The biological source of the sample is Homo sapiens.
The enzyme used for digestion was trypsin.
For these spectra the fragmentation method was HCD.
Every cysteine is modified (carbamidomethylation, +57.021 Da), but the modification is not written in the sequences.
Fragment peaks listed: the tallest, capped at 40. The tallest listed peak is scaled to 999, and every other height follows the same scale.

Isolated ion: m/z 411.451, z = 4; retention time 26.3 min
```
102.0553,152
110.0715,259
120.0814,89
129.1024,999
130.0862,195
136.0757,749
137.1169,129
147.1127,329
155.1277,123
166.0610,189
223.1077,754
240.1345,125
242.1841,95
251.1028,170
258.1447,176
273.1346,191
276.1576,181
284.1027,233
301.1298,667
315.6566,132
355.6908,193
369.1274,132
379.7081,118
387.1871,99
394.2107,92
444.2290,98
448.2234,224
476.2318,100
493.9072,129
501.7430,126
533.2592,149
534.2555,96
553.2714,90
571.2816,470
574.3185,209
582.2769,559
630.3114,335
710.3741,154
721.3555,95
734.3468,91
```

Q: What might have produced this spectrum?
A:
#1 YHPDKN(deam)KEPGAEEK, 0.95
#2 YHPDKNKEPGAEEK isolated at M+1, 0.05
Either deamidation, or the instrument picked a heavier isotope.

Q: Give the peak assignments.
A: 147.1127 y1, 276.1576 y2, 476.2318 y4, 533.2592 y5, 630.3114 y6, 315.6566 y6++, 444.2290 y8++, 501.7430 y9++, 448.2234 y12+++, 493.9072 y13+++, 301.1298 b2, 129.1024 y1-H2O, 130.0862 y1-NH3, 258.1447 y2-H2O, 387.1871 y3-H2O, 273.1346 a2, 102.0553 E immonium, 110.0715 H immonium, 136.0757 Y immonium

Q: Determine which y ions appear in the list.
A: y1, y2, y4, y5, y6, y8, y9, y12 and y13.

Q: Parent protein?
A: DnaJ homolog subfamily B member 1 (DNAJB1, P25685), residues 31 to 44.

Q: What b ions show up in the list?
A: b2.